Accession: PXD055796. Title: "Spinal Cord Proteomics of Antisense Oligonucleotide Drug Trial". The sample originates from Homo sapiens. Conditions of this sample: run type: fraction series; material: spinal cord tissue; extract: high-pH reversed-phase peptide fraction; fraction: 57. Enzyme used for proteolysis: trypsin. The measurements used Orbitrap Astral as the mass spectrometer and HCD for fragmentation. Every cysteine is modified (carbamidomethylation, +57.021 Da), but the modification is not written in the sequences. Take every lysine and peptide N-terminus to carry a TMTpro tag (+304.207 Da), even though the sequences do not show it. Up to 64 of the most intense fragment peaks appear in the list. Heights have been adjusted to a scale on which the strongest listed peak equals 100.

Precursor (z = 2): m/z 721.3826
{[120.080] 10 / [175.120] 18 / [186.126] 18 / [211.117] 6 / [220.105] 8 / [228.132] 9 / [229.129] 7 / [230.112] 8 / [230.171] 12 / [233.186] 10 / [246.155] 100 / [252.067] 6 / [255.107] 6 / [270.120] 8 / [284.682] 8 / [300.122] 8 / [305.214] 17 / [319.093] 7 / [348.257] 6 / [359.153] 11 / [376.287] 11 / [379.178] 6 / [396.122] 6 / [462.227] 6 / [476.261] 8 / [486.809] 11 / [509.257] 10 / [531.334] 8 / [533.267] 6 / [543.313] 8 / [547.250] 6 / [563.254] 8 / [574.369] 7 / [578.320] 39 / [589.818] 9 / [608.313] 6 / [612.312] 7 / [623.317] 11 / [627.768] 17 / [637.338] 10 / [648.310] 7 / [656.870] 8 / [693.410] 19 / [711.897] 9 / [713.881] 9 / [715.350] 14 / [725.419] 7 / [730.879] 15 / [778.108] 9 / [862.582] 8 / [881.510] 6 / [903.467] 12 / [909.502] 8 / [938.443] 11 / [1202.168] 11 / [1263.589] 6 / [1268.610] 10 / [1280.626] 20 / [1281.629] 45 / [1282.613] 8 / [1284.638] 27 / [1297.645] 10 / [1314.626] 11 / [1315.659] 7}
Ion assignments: 175.120 is y_1, 246.155 is y_2, 462.227 is y_4, 533.267 is y_5, 909.502 is b_5, 229.129 is y_2-17, 376.287 is a_1, 881.510 is a_5, 359.153 is internal ATDA, 120.080 is immonium F, 305.214 is whole tag
ID: VTQFEATDAR, tentative